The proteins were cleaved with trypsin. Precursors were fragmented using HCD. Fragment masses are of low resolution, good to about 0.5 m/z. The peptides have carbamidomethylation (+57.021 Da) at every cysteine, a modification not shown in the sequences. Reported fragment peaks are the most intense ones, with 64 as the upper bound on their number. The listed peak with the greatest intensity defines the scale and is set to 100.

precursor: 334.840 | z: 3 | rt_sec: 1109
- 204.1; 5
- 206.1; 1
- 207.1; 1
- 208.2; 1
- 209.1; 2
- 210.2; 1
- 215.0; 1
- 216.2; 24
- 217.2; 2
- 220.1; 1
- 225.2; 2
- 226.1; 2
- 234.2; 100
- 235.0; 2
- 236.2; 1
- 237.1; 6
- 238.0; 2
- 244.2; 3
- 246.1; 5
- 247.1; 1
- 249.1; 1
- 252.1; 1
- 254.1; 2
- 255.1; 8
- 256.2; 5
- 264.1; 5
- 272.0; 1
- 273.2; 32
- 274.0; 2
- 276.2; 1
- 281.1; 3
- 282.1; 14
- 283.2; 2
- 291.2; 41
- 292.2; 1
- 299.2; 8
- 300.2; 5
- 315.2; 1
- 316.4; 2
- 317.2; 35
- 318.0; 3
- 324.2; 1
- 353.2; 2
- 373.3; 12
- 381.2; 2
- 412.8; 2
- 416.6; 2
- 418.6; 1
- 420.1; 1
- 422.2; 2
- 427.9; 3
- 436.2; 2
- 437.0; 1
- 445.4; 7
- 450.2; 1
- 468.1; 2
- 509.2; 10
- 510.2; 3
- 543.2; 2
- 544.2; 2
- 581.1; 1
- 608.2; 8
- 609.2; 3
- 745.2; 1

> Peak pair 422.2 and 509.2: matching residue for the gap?
Observed 87.0, residue mass 87.0, matched to serine (S).

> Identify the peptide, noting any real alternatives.
1. IGSHVSMSGK (confidence 0.99)

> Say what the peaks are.
  291.2 y3 or b6(2+)
  273.2 y3-H2O
  282.1 b6-H2O(2+)
  373.3 y7(2+)
  509.2 y5
  608.2 y6
  255.1 y5(2+)
  445.4 y9(2+)
  204.1 y2
  609.2 y6 iso1
  510.2 y5 iso1
  422.2 y4
  416.6 y8(2+)

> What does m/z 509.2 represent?
The identity of the m/z 509.2 peak is y5: the last 5 residues (SMSGK), charge 1+.

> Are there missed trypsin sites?
Missed cleavages: none.

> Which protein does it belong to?
Probable endonuclease 4 (nfo, P54476), residues 4 to 13.